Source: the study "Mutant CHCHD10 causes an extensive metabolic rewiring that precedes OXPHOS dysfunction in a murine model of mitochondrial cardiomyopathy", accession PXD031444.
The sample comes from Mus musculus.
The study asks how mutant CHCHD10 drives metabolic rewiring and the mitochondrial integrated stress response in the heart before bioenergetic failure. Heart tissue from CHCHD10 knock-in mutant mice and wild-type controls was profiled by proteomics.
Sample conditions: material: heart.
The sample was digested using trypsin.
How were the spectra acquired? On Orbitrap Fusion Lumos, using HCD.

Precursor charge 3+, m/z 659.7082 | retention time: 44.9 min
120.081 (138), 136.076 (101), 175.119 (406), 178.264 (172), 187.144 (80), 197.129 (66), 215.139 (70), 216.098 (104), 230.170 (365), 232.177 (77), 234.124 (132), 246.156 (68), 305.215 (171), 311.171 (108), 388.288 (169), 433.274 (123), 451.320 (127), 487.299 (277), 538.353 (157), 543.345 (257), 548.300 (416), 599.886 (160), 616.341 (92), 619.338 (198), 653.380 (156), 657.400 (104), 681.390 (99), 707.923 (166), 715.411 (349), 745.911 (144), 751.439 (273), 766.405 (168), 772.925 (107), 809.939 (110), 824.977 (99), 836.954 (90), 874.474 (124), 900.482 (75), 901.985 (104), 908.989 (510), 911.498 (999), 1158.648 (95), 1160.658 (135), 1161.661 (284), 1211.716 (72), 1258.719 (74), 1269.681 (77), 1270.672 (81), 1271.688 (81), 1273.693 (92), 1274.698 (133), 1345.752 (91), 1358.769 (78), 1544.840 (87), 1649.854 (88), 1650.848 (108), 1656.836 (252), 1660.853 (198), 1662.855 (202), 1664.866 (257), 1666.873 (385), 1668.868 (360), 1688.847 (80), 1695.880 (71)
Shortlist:
1. (tmtpro)-QDAFYK(tmtpro)EQLAR (confident, 99%)
PTMs: a TMTpro tag on the N-terminus and a TMTpro tag on K6; Calculated monoisotopic mass: 1976.0977 Da; Precursor error: +2.6 ppm; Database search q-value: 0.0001; Protein match: MICOS complex subunit Mic19 (Chchd3, Q9CRB9); Residues the ladder does not order: Y5-K6
Ion assignments:
175.119 y(1) +R
246.156 y(2) +A
487.299 y(4) +QL
616.341 y(5) +E
1211.716 y(7) +YK(tmtpro)
1358.769 y(8) +F
715.411 y(9)^2 +A
1544.840 y(10) +D
772.925 y(10)^2
433.274 b(1) +(tmtpro)-Q
548.300 b(2) +D
619.338 b(3) +A
766.405 b(4) +F
681.390 b(6)^2 +YK(tmtpro)
745.911 b(7)^2 +E
809.939 b(8)^2 +Q
120.081 imm(F)
136.076 imm(Y)
305.215 tag ion